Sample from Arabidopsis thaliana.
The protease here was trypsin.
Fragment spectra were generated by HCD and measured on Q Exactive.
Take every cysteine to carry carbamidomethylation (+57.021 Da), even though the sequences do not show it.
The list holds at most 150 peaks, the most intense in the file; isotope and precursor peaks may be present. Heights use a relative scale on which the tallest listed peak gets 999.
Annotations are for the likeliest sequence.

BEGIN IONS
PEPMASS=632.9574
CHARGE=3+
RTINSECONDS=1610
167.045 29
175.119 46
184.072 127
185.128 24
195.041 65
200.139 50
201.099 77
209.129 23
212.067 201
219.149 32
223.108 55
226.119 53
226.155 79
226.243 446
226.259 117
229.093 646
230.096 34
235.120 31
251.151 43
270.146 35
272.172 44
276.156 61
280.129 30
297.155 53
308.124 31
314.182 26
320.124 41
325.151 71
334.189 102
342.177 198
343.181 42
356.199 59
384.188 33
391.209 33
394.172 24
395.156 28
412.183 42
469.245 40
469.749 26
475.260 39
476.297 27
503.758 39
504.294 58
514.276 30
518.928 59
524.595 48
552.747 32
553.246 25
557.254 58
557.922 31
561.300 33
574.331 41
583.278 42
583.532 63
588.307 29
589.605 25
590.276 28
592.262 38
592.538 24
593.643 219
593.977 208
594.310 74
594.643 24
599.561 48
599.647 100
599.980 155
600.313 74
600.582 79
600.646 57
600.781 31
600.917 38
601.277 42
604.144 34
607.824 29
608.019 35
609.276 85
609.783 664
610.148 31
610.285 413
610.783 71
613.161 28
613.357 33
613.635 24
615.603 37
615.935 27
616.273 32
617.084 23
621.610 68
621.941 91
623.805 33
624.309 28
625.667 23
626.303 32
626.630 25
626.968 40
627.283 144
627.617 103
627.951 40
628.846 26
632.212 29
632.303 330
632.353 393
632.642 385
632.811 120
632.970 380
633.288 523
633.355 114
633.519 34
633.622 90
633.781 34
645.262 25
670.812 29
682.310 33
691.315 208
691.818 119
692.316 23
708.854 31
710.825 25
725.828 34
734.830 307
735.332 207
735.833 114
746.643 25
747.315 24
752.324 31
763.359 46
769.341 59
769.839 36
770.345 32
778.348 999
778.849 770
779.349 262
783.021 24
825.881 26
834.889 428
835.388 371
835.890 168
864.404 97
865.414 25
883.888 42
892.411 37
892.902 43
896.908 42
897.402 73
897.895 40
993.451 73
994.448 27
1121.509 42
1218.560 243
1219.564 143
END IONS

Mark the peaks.
m/z 778.35: y13^2
m/z 778.85: y13^2 M+1
m/z 609.78: y10^2
m/z 229.09: b2
m/z 834.89: y14^2
m/z 610.29: y10^2 M+1
m/z 835.39: y14^2 M+1
m/z 734.83: y12^2
m/z 779.35: y13^2 M+2
m/z 1218.56: y10
m/z 691.32: y11^2
m/z 735.33: y12^2 M+1
m/z 212.07: b2-NH3
m/z 342.18: b3
m/z 835.89: y14^2 M+2
m/z 627.28: p-NH3^3
m/z 1219.56: y10 M+1
m/z 691.82: y11^2 M+1
m/z 735.83: y12^2 M+2
m/z 627.62: p-NH3^3 M+1
m/z 864.40: y7
m/z 201.10: a2
m/z 993.45: y8
m/z 610.78: y10^2 M+2
m/z 325.15: b3-NH3
m/z 276.16: y2
m/z 769.34: y13-H2O^2
m/z 226.12: internal-PQ
m/z 763.36: y6
m/z 601.28: y10-NH3^2
m/z 343.18: b3 M+1
m/z 1121.51: y9
m/z 412.18: b4-NH3
m/z 627.95: p-NH3^3 M+2
m/z 769.84: y13-H2O^2 M+1
m/z 725.83: y12-H2O^2
m/z 230.10: b2 M+1
m/z 682.31: y11-H2O^2
m/z 561.30: y4
m/z 552.75: y9-NH3^2
m/z 770.35: y13-H2O^2 M+2
m/z 600.78: y10-H2O^2
m/z 994.45: y8 M+1
m/z 825.88: y14-H2O^2
m/z 314.18: a3
m/z 865.41: y7 M+1
m/z 553.25: y9-NH3^2 M+1
m/z 692.32: y11^2 M+2

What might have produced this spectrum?
NNISSYPQETSDREEK - confident

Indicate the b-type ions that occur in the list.
b2 and b3.

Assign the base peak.
m/z: 778.348 | Ion: y13^2 | Description: the last 13 residues (SSYPQETSDREEK), charge 2+

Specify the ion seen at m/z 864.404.
m/z 864.404 is due to y7, that is, the last 7 residues (TSDREEK), charge 1+.